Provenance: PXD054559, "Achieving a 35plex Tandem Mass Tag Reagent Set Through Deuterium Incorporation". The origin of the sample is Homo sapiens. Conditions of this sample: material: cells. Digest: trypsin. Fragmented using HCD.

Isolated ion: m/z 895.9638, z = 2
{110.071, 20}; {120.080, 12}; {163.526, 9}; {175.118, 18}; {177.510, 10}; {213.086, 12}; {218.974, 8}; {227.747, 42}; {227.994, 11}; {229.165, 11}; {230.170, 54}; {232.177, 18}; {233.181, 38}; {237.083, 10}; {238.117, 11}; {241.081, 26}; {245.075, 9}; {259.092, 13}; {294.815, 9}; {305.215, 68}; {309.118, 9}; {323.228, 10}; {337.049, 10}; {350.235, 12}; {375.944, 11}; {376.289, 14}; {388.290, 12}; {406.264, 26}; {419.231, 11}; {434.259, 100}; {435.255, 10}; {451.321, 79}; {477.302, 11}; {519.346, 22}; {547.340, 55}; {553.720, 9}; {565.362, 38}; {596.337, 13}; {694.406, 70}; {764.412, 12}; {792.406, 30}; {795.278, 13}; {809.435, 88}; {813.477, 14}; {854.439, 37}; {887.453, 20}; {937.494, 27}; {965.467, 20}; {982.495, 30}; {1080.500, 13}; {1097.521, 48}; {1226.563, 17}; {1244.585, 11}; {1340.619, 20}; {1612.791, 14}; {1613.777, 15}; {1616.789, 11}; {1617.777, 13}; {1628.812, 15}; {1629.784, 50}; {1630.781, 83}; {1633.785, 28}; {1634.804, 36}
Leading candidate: [TMTpro]-ELFDQC[Carbamidomethyl]ENK[TMTpro], very strong, 99%
Chemical formula: C65[13C]14H125N15[15N]4O25S; Theoretical neutral mass: 1789.9166 Da; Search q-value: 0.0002; Protein match: ADP-ribosylation factor-binding protein GGA3 (GGA3, Q9NZ52); Position in protein: 250-258; Species: Homo sapiens
Marked peaks:
{110.071, 20} unknown; {120.080, 12} F immonium; {163.526, 9} unknown; {175.118, 18} unknown; {177.510, 10} unknown; {213.086, 12} unknown; {218.974, 8} unknown; {227.747, 42} unknown; {227.994, 11} unknown; {229.165, 11} unknown; {230.170, 54} unknown; {232.177, 18} unknown; {233.181, 38} unknown; {237.083, 10} unknown; {238.117, 11} unknown; {241.081, 26} unknown; {245.075, 9} unknown; {259.092, 13} unknown; {294.815, 9} unknown; {305.215, 68} intact tag; {309.118, 9} unknown; {323.228, 10} unknown; {337.049, 10} unknown; {350.235, 12} unknown; {375.944, 11} unknown; {376.289, 14} unknown; {388.290, 12} unknown; {406.264, 26} a1; {419.231, 11} unknown; {434.259, 100} b1; {435.255, 10} unknown; {451.321, 79} y1; {477.302, 11} unknown; {519.346, 22} a2; {547.340, 55} b2; {553.720, 9} unknown; {565.362, 38} y2; {596.337, 13} unknown; {694.406, 70} b3; {764.412, 12} unknown; {792.406, 30} unknown; {795.278, 13} unknown; {809.435, 88} b4; {813.477, 14} unknown; {854.439, 37} y4; {887.453, 20} p-NH3^2; {937.494, 27} b5; {965.467, 20} y5-NH3; {982.495, 30} y5; {1080.500, 13} b6-NH3; {1097.521, 48} b6; {1226.563, 17} b7; {1244.585, 11} y7; {1340.619, 20} b8; {1612.791, 14} unknown; {1613.777, 15} unknown; {1616.789, 11} unknown; {1617.777, 13} unknown; {1628.812, 15} unknown; {1629.784, 50} unknown; {1630.781, 83} unknown; {1633.785, 28} unknown; {1634.804, 36} unknown